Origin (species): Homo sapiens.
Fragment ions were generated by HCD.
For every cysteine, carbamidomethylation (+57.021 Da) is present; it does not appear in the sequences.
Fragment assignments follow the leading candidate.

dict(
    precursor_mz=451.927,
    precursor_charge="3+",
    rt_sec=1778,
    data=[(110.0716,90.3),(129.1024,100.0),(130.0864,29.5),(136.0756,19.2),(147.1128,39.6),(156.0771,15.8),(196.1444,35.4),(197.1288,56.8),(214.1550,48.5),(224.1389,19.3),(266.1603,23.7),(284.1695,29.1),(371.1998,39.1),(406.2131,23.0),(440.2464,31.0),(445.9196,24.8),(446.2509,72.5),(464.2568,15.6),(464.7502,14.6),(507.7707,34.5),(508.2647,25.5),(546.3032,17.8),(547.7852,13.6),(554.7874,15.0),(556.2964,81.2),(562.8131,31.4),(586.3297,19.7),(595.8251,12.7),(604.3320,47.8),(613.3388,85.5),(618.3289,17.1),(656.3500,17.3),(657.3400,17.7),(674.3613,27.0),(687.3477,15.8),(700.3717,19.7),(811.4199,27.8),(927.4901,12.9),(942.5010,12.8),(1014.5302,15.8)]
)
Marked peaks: imm. H 110.07, y1-H2O 129.10, y1-NH3 130.09, imm. Y 136.08, y1 147.11, y2-H2O 266.16, y2 284.17, y6^2+ 406.21, parent-H2O^3+ 445.92, parent-NH3^3+ 446.25, y4 546.30, y9^2+ 562.81, b10^2+ 604.33, y10^2+ 613.34, y5-NH3 657.34, y5 674.36, y6 811.42
Match: KTSLLHQYVHK (99%)
Formula: C62H100N18O16
Calculated mass: 1352.7565 Da
Bond coverage: 7 of 10
Source protein: Ras-related protein Rab-7b (RAB7B, Q96AH8)
Species: Homo sapiens
Neutral mass: 1352.759 Da
Residues whose order the peaks leave open: S3-L5, Y8-V9